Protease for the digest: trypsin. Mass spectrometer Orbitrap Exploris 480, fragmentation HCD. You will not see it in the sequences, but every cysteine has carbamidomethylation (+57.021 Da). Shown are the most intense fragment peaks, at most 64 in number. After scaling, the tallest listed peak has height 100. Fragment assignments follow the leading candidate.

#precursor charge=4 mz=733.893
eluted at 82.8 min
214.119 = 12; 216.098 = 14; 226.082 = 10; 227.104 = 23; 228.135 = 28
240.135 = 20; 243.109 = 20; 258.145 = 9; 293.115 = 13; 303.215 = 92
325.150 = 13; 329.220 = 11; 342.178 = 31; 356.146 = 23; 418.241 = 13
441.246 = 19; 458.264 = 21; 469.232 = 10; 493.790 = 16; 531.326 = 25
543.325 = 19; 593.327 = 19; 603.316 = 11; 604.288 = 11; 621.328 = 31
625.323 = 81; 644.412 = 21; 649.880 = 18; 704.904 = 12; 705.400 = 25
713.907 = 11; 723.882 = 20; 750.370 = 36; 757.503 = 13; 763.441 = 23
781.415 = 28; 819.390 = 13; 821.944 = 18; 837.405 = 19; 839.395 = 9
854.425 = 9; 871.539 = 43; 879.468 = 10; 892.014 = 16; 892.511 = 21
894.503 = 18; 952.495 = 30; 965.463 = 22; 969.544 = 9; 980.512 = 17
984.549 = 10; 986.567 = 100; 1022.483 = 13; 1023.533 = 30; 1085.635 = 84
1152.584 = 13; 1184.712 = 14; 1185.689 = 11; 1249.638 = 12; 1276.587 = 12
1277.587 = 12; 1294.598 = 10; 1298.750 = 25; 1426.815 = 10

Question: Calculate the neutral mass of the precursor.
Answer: First m/z − 1.00728, then × 4: 2931.543 Da.

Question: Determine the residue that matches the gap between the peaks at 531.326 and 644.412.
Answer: The distance between the peaks is 113.086, which fits the residue mass of leucine or isoleucine (L/I), 113.084.

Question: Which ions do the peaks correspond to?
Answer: 214.12 = NV internal; 216.10 = SQ internal; 228.14 = VQ internal; 240.14 = GSI-H2O internal; 243.11 = QN internal; 258.15 = GSI internal; 293.12 = EY internal; 303.22 = y2; 329.22 = b3; 342.18 = VQN internal; 418.24 = y3; 441.25 = VQNV internal; 458.26 = b4; 493.79 = y8^2; 531.33 = y4; 543.33 = y9^2; 603.32 = b5-H2O; 604.29 = b11^2; 621.33 = b5; 644.41 = y5; 649.88 = y11^2; 704.90 = y12-H2O^2; 705.40 = y12-NH3^2; 713.91 = y12^2; 750.37 = b6; 757.50 = y6; 763.44 = y13^2; 819.39 = b7-H2O; 837.41 = b7; 871.54 = y7; 892.01 = y16^2; 892.51 = y16^2 iso1; 965.46 = b8; 969.54 = y8-NH3; 984.55 = y18^2; 986.57 = y8; 1022.48 = b9; 1085.64 = y9; 1184.71 = y10; 1249.64 = b23-NH3^2; 1276.59 = b12-H2O; 1277.59 = b12-NH3; 1294.60 = b12; 1298.75 = y11; 1426.82 = y12

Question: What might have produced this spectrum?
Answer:
1. KSLEYESQGQGSIVQNVVN(deam)NLIIDKR	95%

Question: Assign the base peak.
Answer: Identity of m/z 986.567: y8 - the last 8 residues (NNLIIDKR), charge 1+.

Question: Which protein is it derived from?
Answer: Low molecular mass lipoprotein PBMHP-12 (P09335), residues 52 to 77; it is shared, with other genes numbering 1.